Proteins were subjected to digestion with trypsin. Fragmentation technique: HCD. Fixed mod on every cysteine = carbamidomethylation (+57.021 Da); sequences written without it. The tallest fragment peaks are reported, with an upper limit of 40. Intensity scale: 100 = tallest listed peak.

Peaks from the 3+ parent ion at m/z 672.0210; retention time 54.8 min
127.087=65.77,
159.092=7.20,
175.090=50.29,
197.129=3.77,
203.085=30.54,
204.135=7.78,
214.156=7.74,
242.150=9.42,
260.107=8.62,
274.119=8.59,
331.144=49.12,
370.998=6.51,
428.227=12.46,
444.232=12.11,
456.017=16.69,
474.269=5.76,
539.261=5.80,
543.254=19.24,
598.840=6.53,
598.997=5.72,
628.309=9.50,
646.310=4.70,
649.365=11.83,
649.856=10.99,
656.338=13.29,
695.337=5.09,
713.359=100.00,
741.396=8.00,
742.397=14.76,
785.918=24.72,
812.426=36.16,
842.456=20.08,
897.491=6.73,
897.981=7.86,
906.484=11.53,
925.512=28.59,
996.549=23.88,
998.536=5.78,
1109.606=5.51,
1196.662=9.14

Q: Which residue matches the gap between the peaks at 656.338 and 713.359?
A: The interval measures 57.021 and matches glycine (G), residue mass 57.021.

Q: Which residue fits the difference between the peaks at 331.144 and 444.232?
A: Taking the difference yields 113.088, in agreement with leucine or isoleucine (L/I), residue mass 113.084.

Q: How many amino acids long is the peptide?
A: It contains 19 residues.

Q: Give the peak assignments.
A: 713.359 (y7) | 175.090 (a2) | 331.144 (b3) | 812.426 (y8) | 203.085 (b2) | 925.512 (y9) | 785.918 (y15^2) | 996.549 (y10) | 842.456 (y16^2) | 543.254 (y5) | 742.397 (y14^2) | 656.338 (y6) | 428.227 (y4) | 444.232 (b4) | 649.365 (y13^2) | 906.484 (y17^2) | 242.150 (int QL) | 1196.662 (y12) | 260.107 (int MQ) | 274.119 (int SW) | 897.981 (y17-NH3^2) | 204.135 (y2) | 214.156 (int QL-CO) | 159.092 (imm(W)) | 897.491 (y17-H2O^2) | 598.840 (y12^2)

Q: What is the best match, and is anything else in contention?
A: AMQLSWTSLALVGIDSHGK, probability 0.99

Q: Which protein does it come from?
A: Mediator of RNA polymerase II transcription subunit 16 (MED16, Q9Y2X0), residues 433 to 451.

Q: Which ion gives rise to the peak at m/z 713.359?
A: m/z 713.359, ion y7, the last 7 residues (GIDSHGK), charge 1+.